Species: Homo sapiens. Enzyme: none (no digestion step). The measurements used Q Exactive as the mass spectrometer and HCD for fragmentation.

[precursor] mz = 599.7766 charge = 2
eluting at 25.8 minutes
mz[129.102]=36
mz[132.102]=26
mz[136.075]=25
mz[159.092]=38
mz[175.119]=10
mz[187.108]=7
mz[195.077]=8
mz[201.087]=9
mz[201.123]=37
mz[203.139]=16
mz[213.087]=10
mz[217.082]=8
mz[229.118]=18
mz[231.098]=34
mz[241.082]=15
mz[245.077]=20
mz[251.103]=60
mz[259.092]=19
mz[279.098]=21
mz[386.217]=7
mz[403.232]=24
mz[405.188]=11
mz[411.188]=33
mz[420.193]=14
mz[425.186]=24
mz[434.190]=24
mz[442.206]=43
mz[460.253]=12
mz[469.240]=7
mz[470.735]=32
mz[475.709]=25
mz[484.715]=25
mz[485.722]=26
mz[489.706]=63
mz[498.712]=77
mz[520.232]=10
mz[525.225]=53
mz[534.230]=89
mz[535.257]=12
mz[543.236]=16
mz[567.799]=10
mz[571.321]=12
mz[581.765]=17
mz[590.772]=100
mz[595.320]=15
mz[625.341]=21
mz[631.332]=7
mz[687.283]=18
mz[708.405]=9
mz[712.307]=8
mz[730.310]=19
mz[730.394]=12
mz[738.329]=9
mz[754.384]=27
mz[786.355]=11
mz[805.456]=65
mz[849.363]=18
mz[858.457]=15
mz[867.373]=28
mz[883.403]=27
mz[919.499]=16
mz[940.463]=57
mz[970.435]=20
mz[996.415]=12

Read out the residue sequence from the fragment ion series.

The 2+ precursor ion, m/z 599.7766, has neutral mass 1197.539 Da.

We read the y series from the C-terminus, starting from water plus a proton (19.018):
y1 132.102: +113.084 = L/I
y2 203.139: +71.037 = A
y4 469.240: +266.101 = tentatively E + H, order unknown
y5 625.341: +156.101 = R
y6 754.384: +129.043 = E
y7 940.463: +186.079 = W
Delta mass, final y ion to intact peptide (MH+): 258.08 = possibly E + E

b-ion ladder, read starting at the N-terminus, from a single proton (1.007):
b2 259.092: +258.085 = possibly E + E
b? 730.310: +471.218 = unidentified residues
b? 867.373: +137.063 = H
b? 996.415: +129.042 = E
Delta (MH+ - H2O - last b): 184.12 = tentatively A + L/I, order unknown

So far the sequence reads (258.085 Da)WERHEAL, with masses in place of the unread parts. Read L as L or I.

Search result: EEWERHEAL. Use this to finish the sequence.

EE weighs 258.085, for the gap of 258.085.
Calculated mass 1197.541 Da; observed 1197.539 Da.

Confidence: 0.99
Peak assignments: 132.102 y1 | 203.139 y2 | 469.240 y4 | 625.341 y5 | 754.384 y6 | 940.463 y7 | 470.735 y7^2 | 535.257 y8^2 | 259.092 b2 | 730.310 b5 | 867.373 b6 | 434.190 b6^2 | 996.415 b7 | 498.712 b7^2 | 534.230 b8^2 | 241.082 b2-H2O | 712.307 b5-H2O | 849.363 b6-H2O | 425.186 b6-H2O^2 | 489.706 b7-H2O^2 | 525.225 b8-H2O^2 | 231.098 a2 | 590.772 precursor-H2O^2 | 201.087 int EA | 159.092 imm(W)